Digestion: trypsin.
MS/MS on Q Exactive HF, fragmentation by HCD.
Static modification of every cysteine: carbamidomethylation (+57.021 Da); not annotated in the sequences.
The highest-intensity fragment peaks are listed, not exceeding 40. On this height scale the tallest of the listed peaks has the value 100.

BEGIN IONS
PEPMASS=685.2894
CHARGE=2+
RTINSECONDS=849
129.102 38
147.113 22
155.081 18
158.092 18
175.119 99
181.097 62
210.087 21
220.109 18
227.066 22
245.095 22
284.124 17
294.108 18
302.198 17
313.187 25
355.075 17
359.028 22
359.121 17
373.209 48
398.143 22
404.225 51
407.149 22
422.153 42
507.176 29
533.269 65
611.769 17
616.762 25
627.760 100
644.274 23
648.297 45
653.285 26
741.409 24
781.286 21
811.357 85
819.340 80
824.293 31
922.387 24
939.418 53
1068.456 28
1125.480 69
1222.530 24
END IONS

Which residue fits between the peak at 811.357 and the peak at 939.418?
Spacing 128.061 -> glutamine (Q), residue mass 128.059.

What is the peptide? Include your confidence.
- M[+15.9949]PGEQYDETGAR - near certain, 99%

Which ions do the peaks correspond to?
155.08: internal-PG, 158.09: y(1)-NH3, 175.12: y(1), 181.10: b(2)-CH4SO, 245.10: b(2), 284.12: internal-PGE, 404.23: y(4), 533.27: y(5), 611.77: y(11)++, 648.30: y(6), 653.29: precursor-CH4SO++, 811.36: y(7), 922.39: y(8)-NH3, 939.42: y(8), 1068.46: y(9), 1125.48: y(10), 1222.53: y(11)

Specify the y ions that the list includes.
y1, y4, y5, y6, y7, y8, y9, y10 and y11.

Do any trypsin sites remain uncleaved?
No, none.